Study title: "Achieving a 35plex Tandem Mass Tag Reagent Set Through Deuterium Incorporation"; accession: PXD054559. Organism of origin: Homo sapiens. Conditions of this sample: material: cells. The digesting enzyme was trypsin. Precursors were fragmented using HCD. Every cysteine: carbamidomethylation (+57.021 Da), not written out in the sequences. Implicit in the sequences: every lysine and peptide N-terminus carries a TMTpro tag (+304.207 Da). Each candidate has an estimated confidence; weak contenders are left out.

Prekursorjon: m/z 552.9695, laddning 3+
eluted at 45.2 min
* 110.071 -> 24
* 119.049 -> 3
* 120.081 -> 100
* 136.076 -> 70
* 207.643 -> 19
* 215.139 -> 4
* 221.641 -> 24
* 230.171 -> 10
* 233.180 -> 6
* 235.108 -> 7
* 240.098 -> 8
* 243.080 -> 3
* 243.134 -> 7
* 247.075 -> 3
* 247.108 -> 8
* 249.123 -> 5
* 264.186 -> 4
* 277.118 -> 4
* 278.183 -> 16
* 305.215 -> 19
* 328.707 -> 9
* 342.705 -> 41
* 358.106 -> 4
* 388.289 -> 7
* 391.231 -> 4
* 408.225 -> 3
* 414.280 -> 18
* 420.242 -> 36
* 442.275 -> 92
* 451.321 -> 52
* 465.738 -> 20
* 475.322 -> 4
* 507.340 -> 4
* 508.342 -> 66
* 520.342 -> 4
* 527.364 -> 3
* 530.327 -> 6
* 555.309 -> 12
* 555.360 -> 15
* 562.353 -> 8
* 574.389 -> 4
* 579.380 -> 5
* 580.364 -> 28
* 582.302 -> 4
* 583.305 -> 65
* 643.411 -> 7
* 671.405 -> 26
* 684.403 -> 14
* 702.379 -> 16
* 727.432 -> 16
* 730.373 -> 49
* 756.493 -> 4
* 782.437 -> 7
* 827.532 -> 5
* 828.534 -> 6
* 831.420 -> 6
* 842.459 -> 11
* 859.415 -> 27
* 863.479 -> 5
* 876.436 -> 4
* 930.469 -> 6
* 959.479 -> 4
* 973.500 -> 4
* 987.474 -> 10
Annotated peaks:
imm. H	110.071
imm. F	120.081
internal LE-CO	215.139
b_1 2+	221.641
internal LE	243.134
internal MD	247.075
internal FE-CO	249.123
internal FE	277.118
b_2 2+	278.183
cleaved tag	305.215
b_3 2+	342.705
b_4 2+	408.225
a_1	414.280
b_1	442.275
y_1	451.321
b_5 2+	465.738
a_2	527.364
b_2	555.360
y_2-H2O	562.353
y_2	580.364
b_3	684.403
y_3	727.432
y_4	842.459
b_5	930.469
y_5	973.500
Candidate sequences:
* HLEMDFEK: near certain, 99%
PTMs: only the fixed ones
Elemental formula: C62[13C]14H119N13[15N]4O21S
Theoretical neutral mass: 1655.8838 Da
Precursor error: +1.7 ppm
Backbone bonds with an ion: 7 of 7
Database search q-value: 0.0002
Neutral mass: 1655.887 Da
Order not shown by the fragments: none